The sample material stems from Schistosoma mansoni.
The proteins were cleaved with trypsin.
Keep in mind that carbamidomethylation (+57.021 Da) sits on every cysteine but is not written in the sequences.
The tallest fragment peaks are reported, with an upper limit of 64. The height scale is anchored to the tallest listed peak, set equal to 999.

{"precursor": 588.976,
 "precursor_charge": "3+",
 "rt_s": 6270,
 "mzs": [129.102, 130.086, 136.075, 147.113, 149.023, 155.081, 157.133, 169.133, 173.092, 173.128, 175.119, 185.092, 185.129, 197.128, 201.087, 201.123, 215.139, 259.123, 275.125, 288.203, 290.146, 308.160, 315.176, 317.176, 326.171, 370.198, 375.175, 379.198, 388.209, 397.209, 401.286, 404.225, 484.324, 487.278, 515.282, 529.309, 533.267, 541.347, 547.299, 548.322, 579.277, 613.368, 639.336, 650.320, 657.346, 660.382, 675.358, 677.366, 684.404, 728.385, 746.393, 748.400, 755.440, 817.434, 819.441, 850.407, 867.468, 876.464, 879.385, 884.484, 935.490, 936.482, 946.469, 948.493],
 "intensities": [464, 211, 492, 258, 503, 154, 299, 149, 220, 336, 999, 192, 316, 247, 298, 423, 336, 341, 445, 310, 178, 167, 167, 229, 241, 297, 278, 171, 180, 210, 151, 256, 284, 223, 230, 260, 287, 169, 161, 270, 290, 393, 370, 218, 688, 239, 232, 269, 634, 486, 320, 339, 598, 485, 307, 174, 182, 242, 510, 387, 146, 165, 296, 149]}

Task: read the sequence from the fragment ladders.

Neutral precursor mass: 1763.906 Da, from m/z 588.976 at charge 3+.

y series, C-terminal end first, starting from the mass of water plus a proton (19.018):
y1 175.119: +156.101 = R
y2 288.203: +113.084 = L/I
y3 401.286: +113.083 = L/I
y4 548.322: +147.036 = M(+15.99)
y5 677.366: +129.044 = E
y6 748.400: +71.034 = A
y7 819.441: +71.041 = A
From the final y ion to the whole peptide (MH+): 945.47 = a gap (residues unknown)

From the N-terminus, the b series, with one proton (1.007) as its origin:
b2 275.125: +274.118 = perhaps H + H
b3 388.209: +113.084 = L/I
b4 487.278: +99.069 = V
b6 675.358: +188.080 = a gap that could be G + M, or S + T
b7 746.393: +71.035 = A
b8 817.434: +71.041 = A
b9 946.469: +129.035 = E

What the steps support is [274.118 Da]LV[188.080 Da]AAEAAEM(ox)LLR; they leave the rest open. L = Leu or Ile.

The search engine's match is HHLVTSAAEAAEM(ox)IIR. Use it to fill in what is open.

HH accounts for the 274.118 gap (calc. 274.118).
TS accounts for the 188.080 gap (calc. 188.080).
Total: 1763.899 Da calculated, 1763.906 Da from the precursor.

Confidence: confident, 99%
Ions assigned: [(175.119, "y1"), (275.125, "b2"), (288.203, "y2"), (370.198, "b3-H2O"), (388.209, "b3"), (401.286, "y3"), (484.324, "y4-CH4SO"), (487.278, "b4"), (548.322, "y4"), (613.368, "y5-CH4SO"), (657.346, "b6-H2O"), (675.358, "b6"), (677.366, "y5"), (684.404, "y6-CH4SO"), (728.385, "b7-H2O"), (746.393, "b7"), (748.400, "y6"), (755.440, "y7-CH4SO"), (817.434, "b8"), (819.441, "y7"), (884.484, "y8-CH4SO"), (946.469, "b9")]